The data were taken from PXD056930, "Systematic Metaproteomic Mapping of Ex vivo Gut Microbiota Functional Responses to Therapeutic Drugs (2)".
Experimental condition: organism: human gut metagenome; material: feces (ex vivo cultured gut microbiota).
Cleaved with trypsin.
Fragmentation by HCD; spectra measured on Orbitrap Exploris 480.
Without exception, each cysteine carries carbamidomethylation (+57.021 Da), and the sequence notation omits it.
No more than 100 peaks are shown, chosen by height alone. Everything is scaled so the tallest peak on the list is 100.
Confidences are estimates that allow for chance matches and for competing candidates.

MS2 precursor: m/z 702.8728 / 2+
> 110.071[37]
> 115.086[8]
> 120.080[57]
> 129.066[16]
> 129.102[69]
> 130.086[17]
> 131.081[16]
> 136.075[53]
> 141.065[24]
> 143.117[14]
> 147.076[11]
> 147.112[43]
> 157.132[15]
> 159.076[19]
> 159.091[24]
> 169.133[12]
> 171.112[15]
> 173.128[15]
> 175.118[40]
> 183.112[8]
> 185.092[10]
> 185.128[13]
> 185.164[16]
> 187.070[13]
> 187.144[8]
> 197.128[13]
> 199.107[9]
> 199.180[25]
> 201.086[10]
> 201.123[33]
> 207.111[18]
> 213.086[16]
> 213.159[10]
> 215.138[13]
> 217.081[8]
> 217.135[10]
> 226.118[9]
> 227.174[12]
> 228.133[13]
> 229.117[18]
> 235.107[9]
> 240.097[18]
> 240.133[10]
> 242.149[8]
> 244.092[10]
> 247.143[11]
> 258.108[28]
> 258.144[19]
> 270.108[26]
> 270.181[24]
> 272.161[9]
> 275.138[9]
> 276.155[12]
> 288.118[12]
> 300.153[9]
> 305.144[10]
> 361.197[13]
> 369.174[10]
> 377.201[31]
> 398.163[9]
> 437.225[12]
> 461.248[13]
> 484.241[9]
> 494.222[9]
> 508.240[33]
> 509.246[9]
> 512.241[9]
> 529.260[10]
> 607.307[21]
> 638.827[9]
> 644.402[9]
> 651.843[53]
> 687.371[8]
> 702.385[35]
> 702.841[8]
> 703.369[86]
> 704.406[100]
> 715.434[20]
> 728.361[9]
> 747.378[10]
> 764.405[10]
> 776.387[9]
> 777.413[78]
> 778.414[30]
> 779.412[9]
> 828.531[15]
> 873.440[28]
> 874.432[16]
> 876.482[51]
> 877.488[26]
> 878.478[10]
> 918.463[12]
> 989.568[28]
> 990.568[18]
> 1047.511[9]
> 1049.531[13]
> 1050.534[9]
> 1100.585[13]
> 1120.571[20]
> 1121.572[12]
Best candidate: GTEQLVGLVMTEK - confident
Formula: C60H105N15O21S; Monoisotopic mass: 1403.7330 Da; Share of listed intensity explained: 33%; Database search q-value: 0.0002; Observed mass: 1403.731 Da; Residues whose order the peaks leave open: G1-T2, G7-L8
Labelled peaks: 129.10 y1-H2O | 130.09 y1-NH3 | 131.08 a2 | 141.07 b2-H2O | 147.11 y1 | 159.08 b2 | 258.14 y2-H2O | 270.11 b3-H2O | 270.18 int. LVG | 276.16 y2 | 288.12 b3 | 377.20 y3 | 398.16 b4-H2O | 508.24 y4 | 509.25 y4 M+1 | 529.26 b5 | 607.31 y5 | 777.41 y7 | 778.41 y7 M+1 | 779.41 y7 M+2 | 876.48 y8 | 877.49 y8 M+1 | 989.57 y9 | 990.57 y9 M+1 | 1100.59 y10-NH3